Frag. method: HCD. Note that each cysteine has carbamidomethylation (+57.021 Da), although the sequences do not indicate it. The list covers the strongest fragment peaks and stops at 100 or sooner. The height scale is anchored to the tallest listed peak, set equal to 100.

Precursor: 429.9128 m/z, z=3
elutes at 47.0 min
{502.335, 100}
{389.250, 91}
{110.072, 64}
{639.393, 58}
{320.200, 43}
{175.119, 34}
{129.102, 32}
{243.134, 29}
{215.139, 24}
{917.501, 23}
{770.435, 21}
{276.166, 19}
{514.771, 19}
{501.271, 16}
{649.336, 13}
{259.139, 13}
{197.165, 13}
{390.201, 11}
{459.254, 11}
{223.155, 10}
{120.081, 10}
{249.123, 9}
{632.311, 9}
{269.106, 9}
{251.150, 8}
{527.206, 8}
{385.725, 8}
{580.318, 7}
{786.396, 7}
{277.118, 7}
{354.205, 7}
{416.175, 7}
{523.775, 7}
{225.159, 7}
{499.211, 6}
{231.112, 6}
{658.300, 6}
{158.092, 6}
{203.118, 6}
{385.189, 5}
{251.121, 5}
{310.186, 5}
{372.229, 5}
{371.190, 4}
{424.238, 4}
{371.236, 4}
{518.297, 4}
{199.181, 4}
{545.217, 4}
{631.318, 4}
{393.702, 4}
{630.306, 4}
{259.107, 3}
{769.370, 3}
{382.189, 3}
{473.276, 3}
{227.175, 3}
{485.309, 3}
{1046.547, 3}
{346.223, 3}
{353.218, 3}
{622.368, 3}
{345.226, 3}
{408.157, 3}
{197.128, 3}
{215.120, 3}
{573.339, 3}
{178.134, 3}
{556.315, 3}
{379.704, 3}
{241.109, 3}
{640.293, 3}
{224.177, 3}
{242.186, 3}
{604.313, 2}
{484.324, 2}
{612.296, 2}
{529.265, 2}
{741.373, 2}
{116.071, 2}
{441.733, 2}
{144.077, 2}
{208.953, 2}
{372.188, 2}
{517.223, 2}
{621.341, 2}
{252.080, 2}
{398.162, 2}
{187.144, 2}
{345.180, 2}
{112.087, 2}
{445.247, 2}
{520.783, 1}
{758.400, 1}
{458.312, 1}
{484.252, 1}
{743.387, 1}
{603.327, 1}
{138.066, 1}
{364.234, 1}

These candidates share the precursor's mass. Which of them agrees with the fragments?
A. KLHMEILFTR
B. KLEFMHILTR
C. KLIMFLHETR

Selected: B, KLEFMHILTR.

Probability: 99%
Ion assignments:
110.072,imm(H)
112.087,imm(R-17)
120.081,imm(F)
158.092,y1-17
175.119,y1
187.144,internal LT-28
197.128,internal LT-18
199.181,internal IL-28
215.139,internal LT
223.155,internal HI-28
224.177,b2-18
225.159,b2-17
227.175,internal IL
241.109,internal MH-28
242.186,b2
243.134,internal LE
249.123,internal EF-28
251.150,internal HI
259.107,internal EF-18
259.139,y2-17
269.106,internal MH
276.166,y2
277.118,internal EF
320.200,y5(2+)
353.218,b3-18
354.205,b3-17
364.234,internal HIL
372.188,internal LEF-18
382.189,internal MHI
385.189,b6-17(2+)
389.250,y3
390.201,internal LEF
393.702,b6(2+)
408.157,internal EFM
416.175,internal FMH
424.238,parent-17(3+)
441.733,b7-17(2+)
459.254,y7(2+)
484.324,y4-18
485.309,y4-17
501.271,b4-17
502.335,y4
514.771,y8-18(2+)
518.297,b4
523.775,y8(2+)
545.217,internal EFMH
580.318,y9(2+)
621.341,a5
622.368,y5-17
632.311,b5-17
639.393,y5
649.336,b5
758.400,a6
769.370,b6-17
770.435,y6
786.396,b6
917.501,y7
1046.547,y8